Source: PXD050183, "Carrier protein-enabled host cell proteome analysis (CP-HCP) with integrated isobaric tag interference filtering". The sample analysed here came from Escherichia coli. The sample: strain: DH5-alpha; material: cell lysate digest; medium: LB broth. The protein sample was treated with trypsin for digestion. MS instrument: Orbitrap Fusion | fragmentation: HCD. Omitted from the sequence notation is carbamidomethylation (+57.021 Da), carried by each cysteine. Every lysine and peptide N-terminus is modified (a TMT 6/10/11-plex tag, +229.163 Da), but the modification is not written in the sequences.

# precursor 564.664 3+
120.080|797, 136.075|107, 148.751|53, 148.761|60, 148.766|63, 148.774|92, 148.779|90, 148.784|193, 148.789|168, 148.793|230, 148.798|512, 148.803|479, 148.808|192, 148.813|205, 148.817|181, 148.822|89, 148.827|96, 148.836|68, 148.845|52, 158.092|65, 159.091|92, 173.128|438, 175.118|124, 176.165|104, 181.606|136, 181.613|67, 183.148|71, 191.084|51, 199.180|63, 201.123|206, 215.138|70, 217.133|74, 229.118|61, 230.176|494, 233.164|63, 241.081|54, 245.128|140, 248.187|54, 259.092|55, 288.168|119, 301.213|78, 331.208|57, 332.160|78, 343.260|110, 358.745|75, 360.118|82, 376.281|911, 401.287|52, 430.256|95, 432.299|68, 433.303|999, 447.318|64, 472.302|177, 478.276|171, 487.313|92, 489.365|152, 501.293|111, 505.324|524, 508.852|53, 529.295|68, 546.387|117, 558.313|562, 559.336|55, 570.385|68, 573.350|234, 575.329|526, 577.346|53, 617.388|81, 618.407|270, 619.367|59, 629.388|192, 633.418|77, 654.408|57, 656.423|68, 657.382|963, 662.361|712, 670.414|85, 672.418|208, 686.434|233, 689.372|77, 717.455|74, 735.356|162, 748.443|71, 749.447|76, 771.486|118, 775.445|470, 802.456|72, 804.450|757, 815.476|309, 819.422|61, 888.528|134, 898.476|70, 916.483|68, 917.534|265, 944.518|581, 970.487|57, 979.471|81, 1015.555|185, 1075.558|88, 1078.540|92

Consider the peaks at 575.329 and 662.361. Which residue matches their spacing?
The step is 87.032; serine (S) has residue mass 87.032 and matches it.

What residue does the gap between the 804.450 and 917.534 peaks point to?
Subtraction gives 113.084, which matches the residue mass of leucine or isoleucine (L/I) (113.084).

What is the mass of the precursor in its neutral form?
From (m/z − 1.00728) × 3 we get 1690.970 Da.

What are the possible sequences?
AEAGVFLISPFVGR
Match probability: 99%
Also possible: -

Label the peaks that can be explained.
120.080: imm F; 158.092: y1-NH3; 175.118: y1; 288.168: y5²⁺; 331.208: y3; 332.160: int SPF; 478.276: y4; 558.313: b4; 575.329: y5; 657.382: b5; 662.361: y6; 775.445: y7; 804.450: b6; 888.528: y8; 917.534: b7

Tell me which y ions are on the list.
y1, y3, y4, y5, y6, y7 and y8.

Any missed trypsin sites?
No.

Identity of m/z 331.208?
That's y3 at m/z 331.208, in other words the last 3 residues (VGR), charge 1+.

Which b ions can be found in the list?
b4, b5, b6 and b7.